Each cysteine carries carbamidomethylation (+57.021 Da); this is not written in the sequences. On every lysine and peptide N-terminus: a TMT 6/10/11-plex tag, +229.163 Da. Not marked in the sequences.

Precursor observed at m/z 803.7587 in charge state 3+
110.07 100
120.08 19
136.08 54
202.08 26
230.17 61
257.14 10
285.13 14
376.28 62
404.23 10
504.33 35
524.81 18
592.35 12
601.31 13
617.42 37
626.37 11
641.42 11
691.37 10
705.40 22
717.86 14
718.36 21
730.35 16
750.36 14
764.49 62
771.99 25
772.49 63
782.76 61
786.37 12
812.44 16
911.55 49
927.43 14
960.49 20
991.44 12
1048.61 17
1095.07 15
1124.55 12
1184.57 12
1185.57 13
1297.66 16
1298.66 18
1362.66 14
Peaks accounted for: {"376.28": "y(1)", "504.33": "y(2)", "617.42": "y(3)", "764.49": "y(4)", "911.55": "y(5)", "1048.61": "y(6)", "524.81": "y(6)++", "601.31": "b(5)", "730.35": "b(6)", "991.44": "b(9)", "960.49": "y(15)-H2O++", "927.43": "b(9)-CH4SO", "1184.57": "b(12)-CH4SO", "1297.66": "b(13)-CH4SO", "257.14": "int. HF-CO", "285.13": "int. HF", "110.07": "immonium H", "120.08": "immonium F", "230.17": "intact tag", "1185.57": "b(12)-CH4SO 13C", "1298.66": "b(13)-CH4SO 13C"}
Suggested sequence: AGGGEEM[+15.9949]GGLSGLHFFLQK (prob. 99%)
Molecular formula: C102[13C]8H171N25[15N]2O31S | Monoisotopic mass: 2408.2564 Da | Mass error: -0.9 ppm | Backbone bonds with an ion: 9 of 18 | Protein match: Phenylacetic acid degradation bifunctional protein PaaZ (paaZ, A0AAD0YY87) | Location: 481-499 | Observed mass: 2408.254 Da

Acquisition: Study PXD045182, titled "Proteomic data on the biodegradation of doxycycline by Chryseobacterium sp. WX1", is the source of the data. Source organism: Chryseobacterium sp. P567. Sample details: strain: WX1; material: cells; time: 24 h; medium: doxycycline degradation medium. The peptides result from digestion with trypsin. MS instrument: Orbitrap Exploris 480 | fragmentation: HCD.